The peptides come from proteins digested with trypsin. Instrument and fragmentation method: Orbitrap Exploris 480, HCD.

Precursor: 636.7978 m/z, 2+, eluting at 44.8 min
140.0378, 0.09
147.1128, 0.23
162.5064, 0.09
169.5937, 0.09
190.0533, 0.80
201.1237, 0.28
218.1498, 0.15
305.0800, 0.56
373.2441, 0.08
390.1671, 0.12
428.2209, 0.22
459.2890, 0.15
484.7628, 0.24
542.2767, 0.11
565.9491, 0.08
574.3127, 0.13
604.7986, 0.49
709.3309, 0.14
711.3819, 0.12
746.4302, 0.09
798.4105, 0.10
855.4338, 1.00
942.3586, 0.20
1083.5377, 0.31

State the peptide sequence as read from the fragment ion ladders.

Precursor at m/z 636.7978 and 2+, hence neutral mass 1271.581 Da.

From the C-terminus, the y series, with water plus one proton (19.018) as its origin:
y1 147.1128: +128.0950 = K
y2 218.1498: +71.0370 = A
y4 459.2890: +241.1392 = a mass that would fit L/I + Q
y5 574.3127: +115.0237 = D
y6 711.3819: +137.0692 = H
y7 798.4105: +87.0286 = S
y8 855.4338: +57.0233 = G
y10 1083.5377: +228.1039 = a mass that would fit D + L/I, or E + V, or M + P, or N + N
Remaining mass between the last y ion and MH+: 189.05 = M(+15.99) with the terminal +42.01

In the b series, reading runs from the N-terminus and begins at a proton (1.007):
b1 190.0533: +189.0460 = M(+15.99) with the terminal +42.01
b2 305.0800: +115.0267 = D
b? 942.3586: +637.2786 = residues not identified by this step
The last b ion falls 312.22 short of MH+ minus water, which corresponds to maybe R + R

From b 305.0800, y 855.4338 and the neutral mass: 113.08 = L/I
From b 942.3586, y 459.2890 and the neutral mass: 128.05 = Q
From b 942.3586, y 218.1498 and the neutral mass: 113.09 = L/I

Match: (ac)-M(ox)DIGSHDQLAK, calculated mass 1271.582 Da. The mass differences alone cannot distinguish L from I.

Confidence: almost certain, 99%
Ion assignments: 855.4338 (y8), 190.0533 (b1), 305.0800 (b2), 604.7986 (parent-CH4SO++), 1083.5377 (y10), 201.1237 (y2-NH3), 484.7628 (y9++), 147.1128 (y1), 428.2209 (y8++), 942.3586 (b8), 218.1498 (y2), 459.2890 (y4), 574.3127 (y5), 711.3819 (y6), 390.1671 (a3), 542.2767 (y10++), 798.4105 (y7)